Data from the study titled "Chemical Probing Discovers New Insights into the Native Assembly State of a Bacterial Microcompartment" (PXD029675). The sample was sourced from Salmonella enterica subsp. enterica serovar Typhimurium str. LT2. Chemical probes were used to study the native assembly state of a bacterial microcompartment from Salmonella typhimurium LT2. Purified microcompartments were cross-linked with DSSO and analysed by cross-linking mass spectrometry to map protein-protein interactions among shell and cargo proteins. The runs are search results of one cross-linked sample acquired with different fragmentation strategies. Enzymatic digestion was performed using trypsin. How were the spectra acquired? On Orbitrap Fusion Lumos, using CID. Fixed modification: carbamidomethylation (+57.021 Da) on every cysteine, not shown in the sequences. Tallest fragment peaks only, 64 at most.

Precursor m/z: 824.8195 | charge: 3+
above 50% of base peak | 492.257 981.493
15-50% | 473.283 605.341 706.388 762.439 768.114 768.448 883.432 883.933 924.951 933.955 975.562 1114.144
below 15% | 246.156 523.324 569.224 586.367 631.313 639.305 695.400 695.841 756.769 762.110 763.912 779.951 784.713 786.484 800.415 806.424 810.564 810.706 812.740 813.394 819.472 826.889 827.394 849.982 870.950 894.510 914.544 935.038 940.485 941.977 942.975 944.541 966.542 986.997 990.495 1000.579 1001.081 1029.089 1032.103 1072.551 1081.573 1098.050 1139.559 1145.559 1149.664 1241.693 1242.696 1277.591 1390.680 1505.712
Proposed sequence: VAPAALPASVGVVVNNVQTVLNIAR, 90%
PTMs: none
Monoisotopic mass: 2471.4224 Da
Precursor mass error: +5.8 ppm
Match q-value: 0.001
Order taken from the database: V1-A2, P3-A5, P7-V14, N15-V17, T19-V20, N22-I23, A24-R25
Annotated peaks: 246.16: y2, 473.28: y4, 523.32: b6, 586.37: y5, 768.11: y23+++, 768.45: y23+++ 13C, 786.48: y7, 914.54: y8, 975.56: y19++, 1032.10: y20++, 1241.69: y11, 1242.70: y11 13C